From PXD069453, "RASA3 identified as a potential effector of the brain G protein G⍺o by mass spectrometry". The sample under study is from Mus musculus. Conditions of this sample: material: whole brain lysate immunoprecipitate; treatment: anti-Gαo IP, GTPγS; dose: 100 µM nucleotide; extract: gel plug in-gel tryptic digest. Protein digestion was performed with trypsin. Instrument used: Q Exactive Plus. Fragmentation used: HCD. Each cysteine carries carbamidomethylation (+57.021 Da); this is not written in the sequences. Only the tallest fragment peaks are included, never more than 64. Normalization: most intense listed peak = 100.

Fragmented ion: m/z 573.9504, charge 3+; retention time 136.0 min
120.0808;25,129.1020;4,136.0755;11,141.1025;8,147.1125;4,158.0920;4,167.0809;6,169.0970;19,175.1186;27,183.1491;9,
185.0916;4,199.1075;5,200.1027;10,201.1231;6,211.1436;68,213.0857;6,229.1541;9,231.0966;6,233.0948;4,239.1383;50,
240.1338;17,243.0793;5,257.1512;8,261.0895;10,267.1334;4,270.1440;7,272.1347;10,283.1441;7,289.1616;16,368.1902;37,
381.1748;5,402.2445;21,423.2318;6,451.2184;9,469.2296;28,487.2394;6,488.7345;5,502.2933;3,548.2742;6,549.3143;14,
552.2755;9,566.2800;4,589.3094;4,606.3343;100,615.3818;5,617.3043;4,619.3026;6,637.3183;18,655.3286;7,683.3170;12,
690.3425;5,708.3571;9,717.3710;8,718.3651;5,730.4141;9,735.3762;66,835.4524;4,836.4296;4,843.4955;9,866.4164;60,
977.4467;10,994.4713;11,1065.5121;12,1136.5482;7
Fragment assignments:
mz,ion
175.12,y(1) +R
289.16,y(2) +N
402.24,y(3) +L
549.31,y(4) +F
606.33,y(5) +G
735.38,y(6) +E
368.19,y(6)++
866.42,y(7) +M
994.47,y(8) +Q
1065.51,y(9) +A
1136.55,y(10) +A
617.30,y(11)++ +P
257.15,b(2) +[+42.0106]-TL
487.24,b(4) +ET
655.33,b(6) +PA
158.09,y(1)-NH3
272.13,y(2)-NH3
589.31,y(5)-NH3
717.37,y(6)-H2O
977.45,y(8)-NH3
488.73,y(8)-H2O++
239.14,b(2)-H2O
469.23,b(4)-H2O
566.28,b(5)-H2O
637.32,b(6)-H2O
708.36,b(7)-H2O
229.15,a(2)
141.10,PA-CO internal
169.10,PA internal
199.11,TP internal
200.10,AQ internal
213.09,ET-H2O internal
231.10,ET internal
233.09,ME-CO internal
240.13,PAA internal
243.08,ME-H2O internal
261.09,ME internal
270.14,TPA internal
120.08,immonium F
Interpretation: [+42.0106]-TLETPAAQMEGFLNR [85%]
PTMs: acetylation on the N-terminus
Error: -0.2 ppm
Intensity explained: 75%
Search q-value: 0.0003
Precursor neutral mass: 1718.829 Da
Order not fixed by the main ion series: T1-L2, E3-T4